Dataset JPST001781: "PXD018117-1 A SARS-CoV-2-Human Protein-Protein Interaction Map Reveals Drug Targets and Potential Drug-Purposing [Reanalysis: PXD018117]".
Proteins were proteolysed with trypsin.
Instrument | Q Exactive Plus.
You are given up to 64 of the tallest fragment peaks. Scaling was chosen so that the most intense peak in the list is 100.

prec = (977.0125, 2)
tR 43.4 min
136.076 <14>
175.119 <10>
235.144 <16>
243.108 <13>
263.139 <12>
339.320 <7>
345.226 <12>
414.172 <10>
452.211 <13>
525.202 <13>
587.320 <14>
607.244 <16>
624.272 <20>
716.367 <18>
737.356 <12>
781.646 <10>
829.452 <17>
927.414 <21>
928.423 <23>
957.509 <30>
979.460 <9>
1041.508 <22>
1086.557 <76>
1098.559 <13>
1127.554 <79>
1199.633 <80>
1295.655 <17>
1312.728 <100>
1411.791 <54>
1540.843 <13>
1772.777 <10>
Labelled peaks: 175.12 [y1], 243.11 [int. NQ], 345.23 [y3], 414.17 [b4], 525.20 [b5-NH3], 587.32 [y5], 624.27 [b6-NH3], 716.37 [y6], 737.36 [b7-NH3], 829.45 [y7], 957.51 [y8], 1086.56 [y9], 1199.63 [y10], 1312.73 [y11], 1411.79 [y12]
Match: GNNQQVLLEQLENQGIR, 0.99
Calculated mass: 1952.0076 Da
Precursor mass error: +1.5 ppm
Explained intensity: 62%
Bonds covered: 11 of 16
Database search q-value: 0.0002
Order taken from the database: G1-Q4, N13-Q14, G15-I16